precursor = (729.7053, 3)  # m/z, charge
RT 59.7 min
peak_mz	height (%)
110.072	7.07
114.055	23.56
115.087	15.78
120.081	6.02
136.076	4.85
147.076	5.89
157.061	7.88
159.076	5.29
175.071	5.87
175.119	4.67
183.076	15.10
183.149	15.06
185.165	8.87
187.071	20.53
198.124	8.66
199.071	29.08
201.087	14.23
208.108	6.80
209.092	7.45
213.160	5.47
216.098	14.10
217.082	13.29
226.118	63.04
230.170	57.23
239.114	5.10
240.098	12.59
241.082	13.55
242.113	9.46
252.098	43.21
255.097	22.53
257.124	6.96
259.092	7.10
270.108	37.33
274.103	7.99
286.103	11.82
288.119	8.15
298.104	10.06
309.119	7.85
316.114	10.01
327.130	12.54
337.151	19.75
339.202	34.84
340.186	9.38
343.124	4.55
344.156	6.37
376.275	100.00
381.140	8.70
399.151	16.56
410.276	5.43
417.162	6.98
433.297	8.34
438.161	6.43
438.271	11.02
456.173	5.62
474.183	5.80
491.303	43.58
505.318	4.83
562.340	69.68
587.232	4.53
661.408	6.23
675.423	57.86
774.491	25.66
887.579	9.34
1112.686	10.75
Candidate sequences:
1. [+42.0106]-ASSEGEESQQPQLVLADK[+229.1629]: firm
PTMs: acetylation on the N-terminus and a TMT 6/10/11-plex tag on K18 | Formula: C89[13C]4H152N23[15N]O36 | Calculated monoisotopic mass: 2186.0906 Da | Precursor error: +1.6 ppm | Intensity explained: 75% | Cleavages seen: 12 of 17 | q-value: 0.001
Ion assignments: {"114.055": "b1", "147.076": "SS-CO internal", "157.061": "SS-H2O internal", "159.076": "EG-CO internal", "175.071": "SS internal", "183.076": "b2-H2O", "185.165": "LV-CO internal", "187.071": "EG internal", "198.124": "QP-CO internal", "199.071": "SE-H2O internal", "201.087": "b2", "213.160": "LV internal", "216.098": "SQ internal", "217.082": "SE internal", "226.118": "QP internal", "230.170": "cleaved tag", "241.082": "EE-H2O internal", "257.124": "QQ internal", "259.092": "EE internal", "270.108": "b3-H2O", "274.103": "SEG internal", "288.119": "b3", "298.104": "EGE-H2O internal", "316.114": "EGE internal", "339.202": "PQL internal", "344.156": "SQQ internal", "376.275": "y1", "399.151": "b4-H2O", "417.162": "b4", "438.271": "PQLV internal", "456.173": "b5-H2O", "474.183": "b5", "491.303": "y2", "562.340": "y3", "675.423": "y4", "774.491": "y5", "887.579": "y6", "1112.686": "y8"}

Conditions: The biological material was derived from Lathyrus oleraceus subsp. oleraceus. Conditions of this sample: material: seed protein isolate. Digestion was done with trypsin. Setup: Q Exactive, HCD.